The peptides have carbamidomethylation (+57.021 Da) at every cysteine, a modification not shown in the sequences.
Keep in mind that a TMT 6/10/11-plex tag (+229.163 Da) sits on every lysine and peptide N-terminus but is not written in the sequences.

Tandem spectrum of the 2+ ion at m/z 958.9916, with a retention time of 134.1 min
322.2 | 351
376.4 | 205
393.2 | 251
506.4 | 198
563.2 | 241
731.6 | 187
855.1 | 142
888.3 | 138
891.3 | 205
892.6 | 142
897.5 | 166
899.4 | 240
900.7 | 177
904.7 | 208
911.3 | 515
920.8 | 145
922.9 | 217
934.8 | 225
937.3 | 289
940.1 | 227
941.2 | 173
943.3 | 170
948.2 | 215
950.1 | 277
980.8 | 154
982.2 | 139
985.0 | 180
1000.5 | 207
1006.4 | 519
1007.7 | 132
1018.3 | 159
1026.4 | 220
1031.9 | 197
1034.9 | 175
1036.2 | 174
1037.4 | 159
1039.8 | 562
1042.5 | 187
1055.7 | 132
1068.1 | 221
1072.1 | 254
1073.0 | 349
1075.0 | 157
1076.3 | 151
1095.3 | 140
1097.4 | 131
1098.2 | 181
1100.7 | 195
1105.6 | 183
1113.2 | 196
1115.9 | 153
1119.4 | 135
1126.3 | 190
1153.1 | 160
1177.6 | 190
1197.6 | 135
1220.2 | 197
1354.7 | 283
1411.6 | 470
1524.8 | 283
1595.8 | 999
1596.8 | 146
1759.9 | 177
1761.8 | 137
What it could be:
#1 YLGPACDLTLFDFR, 0.99
Modified residues: only the fixed ones | Calculated monoisotopic mass: 1915.9705 Da | Share of listed intensity explained: 37% | Species: Mus musculus | Residues the ladder does not order: P4-A5, T9-D12, F13-R14
Ions assigned:
* 1595.8 = b12
* 1006.4 = b7
* 911.3 = y7
* 1411.6 = y12
* 322.2 = y2
* 1524.8 = y13
* 1354.7 = y11
* 950.1 = prec-18(2+)
* 393.2 = b1
* 563.2 = b3
* 1026.4 = y8
* 891.3 = b6
* 506.4 = b2
* 731.6 = b5
* 1596.8 = b12 iso1
* 1119.4 = b8

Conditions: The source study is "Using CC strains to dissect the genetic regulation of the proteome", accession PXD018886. The sample was obtained from Mus musculus. Sample details: material: liver; strain: Collaborative Cross inbred strains (mixed); mixed: 10 Collaborative Cross mice of both sexes plus pooled reference channel. Enzymatic digestion was performed using trypsin. Instrument: Orbitrap Fusion Lumos (fragmentation by CID). Low-resolution MS/MS; allow 0.5 m/z on fragment masses.